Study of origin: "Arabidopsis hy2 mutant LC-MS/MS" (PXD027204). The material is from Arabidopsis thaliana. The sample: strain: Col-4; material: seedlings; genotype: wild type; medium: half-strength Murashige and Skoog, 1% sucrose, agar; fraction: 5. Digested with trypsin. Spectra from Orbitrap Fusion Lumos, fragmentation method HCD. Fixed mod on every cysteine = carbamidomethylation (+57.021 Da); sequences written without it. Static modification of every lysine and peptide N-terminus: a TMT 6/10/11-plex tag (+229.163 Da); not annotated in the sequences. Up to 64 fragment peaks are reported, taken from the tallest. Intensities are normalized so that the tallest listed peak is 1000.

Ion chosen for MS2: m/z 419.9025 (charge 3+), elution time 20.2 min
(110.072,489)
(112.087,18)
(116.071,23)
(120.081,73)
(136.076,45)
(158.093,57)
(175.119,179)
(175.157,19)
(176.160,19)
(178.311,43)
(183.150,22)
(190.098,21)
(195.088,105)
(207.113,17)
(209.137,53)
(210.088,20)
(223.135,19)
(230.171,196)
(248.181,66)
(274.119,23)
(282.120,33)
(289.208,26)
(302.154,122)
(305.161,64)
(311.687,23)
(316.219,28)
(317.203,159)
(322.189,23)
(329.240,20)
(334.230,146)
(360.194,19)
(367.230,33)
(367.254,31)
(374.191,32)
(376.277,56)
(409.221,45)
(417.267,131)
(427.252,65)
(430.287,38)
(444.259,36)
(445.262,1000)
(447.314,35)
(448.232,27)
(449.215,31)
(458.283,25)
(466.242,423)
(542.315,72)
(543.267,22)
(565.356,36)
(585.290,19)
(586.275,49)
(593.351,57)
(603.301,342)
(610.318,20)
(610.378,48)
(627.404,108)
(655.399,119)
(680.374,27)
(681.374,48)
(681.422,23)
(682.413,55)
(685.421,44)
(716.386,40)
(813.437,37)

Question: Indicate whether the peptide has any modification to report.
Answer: Modifications to report: none.

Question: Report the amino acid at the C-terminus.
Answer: Arginine [R].

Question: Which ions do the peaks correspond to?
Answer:
ion	m/z
y1 +R	175.12
y2 +F	322.19
y3 +S	409.22
y4 +G	466.24
y5 +H	603.30
y5^2	302.15
y6 +L	716.39
y7 +P	813.44
b1 +S	317.20
b2 +Q	445.26
b3 +P	542.32
b4 +L	655.40
y1-NH3	158.09
y2-NH3	305.16
y4-H2O	448.23
y4-NH3	449.22
y5-H2O	585.29
y5-NH3	586.28
b2-H2O	427.25
a1	289.21
a2	417.27
a4	627.40
internal HG	195.09
internal HGS	282.12
immonium H	110.07
immonium R-NH3	112.09
immonium F	120.08
cleaved tag	230.17

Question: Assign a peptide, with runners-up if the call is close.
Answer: SQPLHGSFR, near certain

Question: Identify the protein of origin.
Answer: Insulin-degrading enzyme-like 1, peroxisomal (PXM16, O22941), residues 955 to 963 (shared; other genes: 1).